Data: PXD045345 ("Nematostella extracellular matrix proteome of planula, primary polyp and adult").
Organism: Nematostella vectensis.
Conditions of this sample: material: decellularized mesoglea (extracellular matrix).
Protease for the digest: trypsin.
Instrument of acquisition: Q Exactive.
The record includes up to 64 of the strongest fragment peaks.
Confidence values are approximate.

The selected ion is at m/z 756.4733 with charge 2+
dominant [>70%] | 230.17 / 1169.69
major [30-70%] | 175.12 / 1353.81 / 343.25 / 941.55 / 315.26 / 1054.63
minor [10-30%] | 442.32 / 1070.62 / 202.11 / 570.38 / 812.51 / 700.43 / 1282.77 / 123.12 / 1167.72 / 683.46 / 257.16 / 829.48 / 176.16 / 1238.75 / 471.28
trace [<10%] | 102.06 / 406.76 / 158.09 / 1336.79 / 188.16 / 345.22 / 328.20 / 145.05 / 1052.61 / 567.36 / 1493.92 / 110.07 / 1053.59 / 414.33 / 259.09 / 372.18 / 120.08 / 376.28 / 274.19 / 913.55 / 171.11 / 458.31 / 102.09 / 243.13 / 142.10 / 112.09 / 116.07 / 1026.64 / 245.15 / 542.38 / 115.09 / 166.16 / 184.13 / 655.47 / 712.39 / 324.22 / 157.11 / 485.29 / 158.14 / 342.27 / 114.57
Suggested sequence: (+229.16)-IVQLEELLAVR
Est. probability: 99%
Monoisotopic mass: 1510.9286 Da | Share of listed intensity explained: 74% | Bond coverage: 10 of 10 | Protein's organism: Nematostella vectensis
What each peak is: [(230.17, "cleaved tag"), (1169.69, "y10"), (175.12, "y1"), (343.25, "b1"), (941.55, "b6"), (315.26, "a1"), (1054.63, "b7"), (442.32, "b2"), (1070.62, "y9"), (570.38, "b3"), (812.51, "b5"), (700.43, "y6"), (1167.72, "b8"), (683.46, "b4"), (257.16, "y2-NH3"), (829.48, "y7"), (1238.75, "b9"), (102.06, "imm(E)"), (158.09, "y1-NH3"), (345.22, "y3"), (328.20, "y3-NH3"), (1052.61, "y9-H2O"), (1053.59, "y9-NH3"), (414.33, "a2"), (259.09, "internal EE"), (372.18, "internal LEE"), (274.19, "y2"), (913.55, "a6"), (171.11, "internal AV"), (458.31, "y4"), (243.13, "internal LE"), (112.09, "imm(R-NH3)"), (1026.64, "a7"), (542.38, "a3"), (655.47, "a4"), (157.11, "y1-H2O")]